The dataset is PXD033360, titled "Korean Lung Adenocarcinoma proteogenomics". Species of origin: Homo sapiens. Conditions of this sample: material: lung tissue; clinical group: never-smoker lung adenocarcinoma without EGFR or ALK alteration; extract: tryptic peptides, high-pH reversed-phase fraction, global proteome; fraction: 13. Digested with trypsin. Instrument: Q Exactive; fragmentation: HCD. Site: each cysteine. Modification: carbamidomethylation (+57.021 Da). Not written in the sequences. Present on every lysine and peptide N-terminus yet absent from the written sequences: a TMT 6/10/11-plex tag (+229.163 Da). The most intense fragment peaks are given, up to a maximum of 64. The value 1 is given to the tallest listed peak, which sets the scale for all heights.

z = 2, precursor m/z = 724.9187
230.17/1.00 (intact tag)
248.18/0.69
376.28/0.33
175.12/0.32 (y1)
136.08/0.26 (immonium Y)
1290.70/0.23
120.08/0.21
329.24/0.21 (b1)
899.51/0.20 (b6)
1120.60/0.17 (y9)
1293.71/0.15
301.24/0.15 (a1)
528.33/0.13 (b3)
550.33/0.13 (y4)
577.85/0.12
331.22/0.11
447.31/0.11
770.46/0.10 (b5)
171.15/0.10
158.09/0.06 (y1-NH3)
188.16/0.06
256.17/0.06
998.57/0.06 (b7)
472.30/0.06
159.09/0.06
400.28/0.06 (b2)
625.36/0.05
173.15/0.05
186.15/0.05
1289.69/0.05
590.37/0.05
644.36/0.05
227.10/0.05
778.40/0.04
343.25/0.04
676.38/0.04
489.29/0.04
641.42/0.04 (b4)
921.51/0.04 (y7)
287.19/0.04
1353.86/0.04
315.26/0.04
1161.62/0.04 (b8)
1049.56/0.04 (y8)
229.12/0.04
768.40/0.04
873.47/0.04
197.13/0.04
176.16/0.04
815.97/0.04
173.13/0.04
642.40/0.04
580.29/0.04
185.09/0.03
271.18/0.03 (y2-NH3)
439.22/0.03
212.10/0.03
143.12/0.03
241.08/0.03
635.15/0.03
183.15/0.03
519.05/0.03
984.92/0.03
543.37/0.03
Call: VAQLEQ(+0.98)VYIR
Posterior probability: 99%
Alternative assignments: none in contention
Mods: deamidation on Q6
Molecular formula: C63[13C]4H110N15[15N]O19
Explained intensity: 46%
Order not fixed by the main ion series: none